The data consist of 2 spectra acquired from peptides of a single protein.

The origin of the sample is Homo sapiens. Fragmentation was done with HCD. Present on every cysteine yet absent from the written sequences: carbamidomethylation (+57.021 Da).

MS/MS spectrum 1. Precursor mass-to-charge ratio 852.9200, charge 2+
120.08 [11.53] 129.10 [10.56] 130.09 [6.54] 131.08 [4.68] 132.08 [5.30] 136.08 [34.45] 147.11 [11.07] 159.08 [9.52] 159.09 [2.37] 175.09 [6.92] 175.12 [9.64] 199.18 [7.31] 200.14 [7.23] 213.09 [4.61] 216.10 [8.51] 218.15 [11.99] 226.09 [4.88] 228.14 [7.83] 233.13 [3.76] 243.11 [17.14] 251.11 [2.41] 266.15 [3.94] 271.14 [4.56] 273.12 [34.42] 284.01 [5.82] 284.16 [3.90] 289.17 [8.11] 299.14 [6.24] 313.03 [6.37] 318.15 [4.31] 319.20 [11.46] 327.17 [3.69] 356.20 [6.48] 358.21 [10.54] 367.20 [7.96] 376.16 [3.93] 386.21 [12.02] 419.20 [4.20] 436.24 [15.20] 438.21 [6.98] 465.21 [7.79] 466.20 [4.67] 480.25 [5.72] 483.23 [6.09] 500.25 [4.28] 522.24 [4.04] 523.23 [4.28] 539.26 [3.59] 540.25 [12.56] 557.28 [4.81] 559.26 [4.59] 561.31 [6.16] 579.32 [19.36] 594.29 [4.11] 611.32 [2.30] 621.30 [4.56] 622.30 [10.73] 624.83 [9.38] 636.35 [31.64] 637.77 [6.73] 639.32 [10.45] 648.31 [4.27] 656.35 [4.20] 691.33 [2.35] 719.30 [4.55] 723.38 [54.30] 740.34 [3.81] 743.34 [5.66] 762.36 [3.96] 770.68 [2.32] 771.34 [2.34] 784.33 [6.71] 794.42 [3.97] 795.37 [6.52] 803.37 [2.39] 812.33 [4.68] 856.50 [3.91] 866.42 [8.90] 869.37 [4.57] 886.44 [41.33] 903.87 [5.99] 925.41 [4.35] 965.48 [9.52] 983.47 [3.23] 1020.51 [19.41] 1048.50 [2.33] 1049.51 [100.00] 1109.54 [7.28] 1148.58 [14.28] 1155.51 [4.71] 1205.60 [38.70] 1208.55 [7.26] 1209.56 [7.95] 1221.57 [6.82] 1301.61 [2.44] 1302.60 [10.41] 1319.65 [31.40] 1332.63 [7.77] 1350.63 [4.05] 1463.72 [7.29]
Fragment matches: 129.10 -> y1-18, 130.09 -> y1-17, 131.08 -> a2, 136.08 -> imm. Y, 147.11 -> y1, 159.08 -> b2, 200.14 -> y2-18, 218.15 -> y2, 228.14 -> internal NL, 251.11 -> internal YS, 271.14 -> internal NGV, 273.12 -> b3, 318.15 -> internal GPY, 319.20 -> y3, 358.21 -> a4, 386.21 -> b4, 483.23 -> b5-17, 500.25 -> b5, 539.26 -> b6-18, 540.25 -> b6-17, 557.28 -> b6, 561.31 -> y5-18, 579.32 -> y5, 594.29 -> y11-18^2, 636.35 -> y6, 639.32 -> b7-17, 656.35 -> b7, 723.38 -> y7, 886.44 -> y8, 1049.51 -> y9, 1148.58 -> y10, 1205.60 -> y11, 1319.65 -> y12
Ranking:
- SANLNGVYYSGPYTAK, 99%

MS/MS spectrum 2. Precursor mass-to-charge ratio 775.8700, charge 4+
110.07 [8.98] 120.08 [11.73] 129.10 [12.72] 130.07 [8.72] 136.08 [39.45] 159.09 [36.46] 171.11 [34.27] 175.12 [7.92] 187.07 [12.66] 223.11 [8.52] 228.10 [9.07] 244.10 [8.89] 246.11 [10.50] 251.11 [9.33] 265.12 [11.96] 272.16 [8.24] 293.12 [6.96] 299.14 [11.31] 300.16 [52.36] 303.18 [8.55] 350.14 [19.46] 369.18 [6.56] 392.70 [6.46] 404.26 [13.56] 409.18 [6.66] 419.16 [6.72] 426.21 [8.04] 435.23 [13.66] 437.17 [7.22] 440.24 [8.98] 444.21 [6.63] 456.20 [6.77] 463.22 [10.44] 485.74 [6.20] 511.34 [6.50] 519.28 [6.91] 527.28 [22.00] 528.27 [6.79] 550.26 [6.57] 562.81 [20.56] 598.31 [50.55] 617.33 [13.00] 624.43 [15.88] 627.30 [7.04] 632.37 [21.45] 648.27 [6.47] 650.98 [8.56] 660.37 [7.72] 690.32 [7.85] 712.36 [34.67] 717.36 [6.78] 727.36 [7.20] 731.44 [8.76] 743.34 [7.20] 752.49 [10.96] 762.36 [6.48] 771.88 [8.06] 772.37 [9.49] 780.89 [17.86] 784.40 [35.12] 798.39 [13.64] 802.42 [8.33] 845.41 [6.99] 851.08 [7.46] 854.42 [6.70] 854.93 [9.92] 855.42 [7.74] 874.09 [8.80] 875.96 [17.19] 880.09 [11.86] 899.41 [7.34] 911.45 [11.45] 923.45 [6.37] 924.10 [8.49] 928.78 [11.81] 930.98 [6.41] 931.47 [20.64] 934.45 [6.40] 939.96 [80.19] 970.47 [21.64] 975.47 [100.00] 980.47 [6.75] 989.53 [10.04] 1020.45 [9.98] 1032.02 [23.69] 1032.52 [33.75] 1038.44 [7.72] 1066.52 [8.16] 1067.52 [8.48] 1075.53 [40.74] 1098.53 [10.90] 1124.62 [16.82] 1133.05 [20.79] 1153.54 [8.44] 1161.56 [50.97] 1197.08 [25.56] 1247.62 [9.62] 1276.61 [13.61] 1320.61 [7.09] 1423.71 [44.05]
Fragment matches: 110.07 -> imm. H, 120.08 -> imm. F, 136.08 -> imm. Y, 159.09 -> imm. W, 171.11 -> b2, 175.12 -> y1, 187.07 -> internal GE, 223.11 -> internal YS-28, 228.10 -> internal SGT-18, 244.10 -> internal AGD, 246.11 -> internal SGT, 251.11 -> internal YS, 265.12 -> internal EY-28, 272.16 -> a3, 293.12 -> internal EY, 300.16 -> b3, 303.18 -> y2, 350.14 -> internal GEY, 392.70 -> y6^2, 409.18 -> internal YSGT, 435.23 -> a4, 437.17 -> internal GEYS, 440.24 -> y3, 456.20 -> internal GNFH, 463.22 -> b4, 485.74 -> y7^2, 527.28 -> y4, 550.26 -> b5, 598.31 -> y5, 690.32 -> b7-18, 712.36 -> y11^2, 717.36 -> y18^3, 771.88 -> y12-18^2, 772.37 -> y12-17^2, 780.89 -> y12^2, 784.40 -> y6, 798.39 -> y21^3, 845.41 -> y13-18^2, 851.08 -> y23^3, 854.42 -> y13^2, 854.93 -> y13^2 isotope, 880.09 -> y24^3, 911.45 -> y14^2, 934.45 -> y25^3, 939.96 -> y15^2, 970.47 -> y7, 975.47 -> y16^2, 1020.45 -> b11-18, 1032.02 -> y17^2, 1032.52 -> y17^2 isotope, 1038.44 -> b11, 1066.52 -> y18-18^2, 1075.53 -> y18^2, 1098.53 -> y8, 1133.05 -> y19^2, 1161.56 -> y20^2, 1197.08 -> y21^2, 1247.62 -> y22^2, 1423.71 -> y11
Ranking:
- IGEYSGTAGDSLAGNFHPEVQWWASHQR, 99%

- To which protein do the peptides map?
  Fibrinogen-like protein 1 (FGL1, Q08830).

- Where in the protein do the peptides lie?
  IGEYSGTAGDSLAGNFHPEVQWWASHQR (204-231), SANLNGVYYSGPYTAK (263-278).

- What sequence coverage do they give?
  14% coverage, from 44 of 312 residues.